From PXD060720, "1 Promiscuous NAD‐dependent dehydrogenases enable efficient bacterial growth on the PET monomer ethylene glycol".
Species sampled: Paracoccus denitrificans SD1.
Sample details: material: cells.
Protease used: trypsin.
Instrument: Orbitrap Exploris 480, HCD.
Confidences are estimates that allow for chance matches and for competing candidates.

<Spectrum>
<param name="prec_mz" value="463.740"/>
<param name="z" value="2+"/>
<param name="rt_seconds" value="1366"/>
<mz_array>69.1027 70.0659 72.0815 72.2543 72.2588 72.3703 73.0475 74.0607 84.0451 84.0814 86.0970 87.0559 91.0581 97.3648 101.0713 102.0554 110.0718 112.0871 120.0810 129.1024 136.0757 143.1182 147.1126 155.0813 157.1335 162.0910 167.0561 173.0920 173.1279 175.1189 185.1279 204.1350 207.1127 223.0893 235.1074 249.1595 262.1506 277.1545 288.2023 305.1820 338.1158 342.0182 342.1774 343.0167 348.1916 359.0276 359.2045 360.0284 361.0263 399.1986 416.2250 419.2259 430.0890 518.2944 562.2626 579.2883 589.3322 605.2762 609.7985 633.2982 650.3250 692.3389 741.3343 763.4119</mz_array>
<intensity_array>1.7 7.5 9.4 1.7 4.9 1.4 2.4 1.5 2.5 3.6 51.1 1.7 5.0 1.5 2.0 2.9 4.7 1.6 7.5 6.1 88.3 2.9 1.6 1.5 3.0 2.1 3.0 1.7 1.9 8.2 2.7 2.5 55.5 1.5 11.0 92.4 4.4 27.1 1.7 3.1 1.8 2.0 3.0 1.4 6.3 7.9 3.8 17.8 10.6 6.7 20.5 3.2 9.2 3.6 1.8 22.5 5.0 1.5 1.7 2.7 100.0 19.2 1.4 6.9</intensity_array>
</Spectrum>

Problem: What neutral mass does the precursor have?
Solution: 925.465 Da, from (m/z − 1.00728) × 2.

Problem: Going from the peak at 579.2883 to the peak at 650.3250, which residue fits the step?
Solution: Difference 71.0367, in line with alanine (A) (residue mass 71.0371).

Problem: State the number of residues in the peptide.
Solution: The peptide has 8 residues.

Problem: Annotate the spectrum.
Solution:
y1	175.1189
y2	262.1506
y3	359.2045
y4	416.2250
y5	579.2883
y6	650.3250
y7	763.4119
b2	277.1545
b3	348.1916
y3-NH3	342.1774
y4-NH3	399.1986
y5-NH3	562.2626
y6-NH3	633.2982
a2	249.1595
internal-GP	155.0813
internal-IA-CO	157.1335
internal-IA	185.1279
internal-AY-CO	207.1127
internal-AY	235.1074
immonium P	70.0659
immonium L/I	86.0970
immonium R-NH3	112.0871
immonium Y	136.0757

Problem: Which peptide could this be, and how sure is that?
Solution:
#1 YIAYGPSR [very strong]

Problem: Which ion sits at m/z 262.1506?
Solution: The ion at m/z 262.1506 is y2, corresponding to the last 2 residues (SR), charge 1+.

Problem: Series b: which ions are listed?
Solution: b2 and b3.

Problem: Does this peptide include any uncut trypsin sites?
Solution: It has none.